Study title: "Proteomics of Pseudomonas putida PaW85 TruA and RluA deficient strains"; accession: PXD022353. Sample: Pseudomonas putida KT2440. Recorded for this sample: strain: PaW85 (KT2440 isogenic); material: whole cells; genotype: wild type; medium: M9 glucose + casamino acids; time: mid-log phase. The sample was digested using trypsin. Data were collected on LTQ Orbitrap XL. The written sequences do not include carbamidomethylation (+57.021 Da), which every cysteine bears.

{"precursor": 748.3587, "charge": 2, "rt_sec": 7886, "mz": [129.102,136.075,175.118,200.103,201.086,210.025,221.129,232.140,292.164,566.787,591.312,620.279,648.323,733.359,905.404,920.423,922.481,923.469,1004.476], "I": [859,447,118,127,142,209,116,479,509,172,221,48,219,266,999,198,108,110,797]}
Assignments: 175.118: y1; 232.140: y2; 620.279: y5; 733.359: y6; 905.404: y8; 1004.476: y9; 566.787: y10++; 201.086: b2; 591.312: b5; 648.323: b6; 292.164: int. YK; 136.075: imm Y
Best match: AEYKVGDISWDGR
Chance of being right: 0.99
Close rivals: -
Theoretical neutral mass: 1494.7103 Da | Precursor error: -5.0 ppm | Backbone bonds with an ion: 9 of 12 | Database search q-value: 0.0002 | From protein: DUF945 domain-containing protein (PP_1230, Q88NH9) | Residues: 281-293 | Protein's organism: Pseudomonas putida | Measured neutral mass: 1494.703 Da | Order not shown by the fragments: A1-E2, S9-D11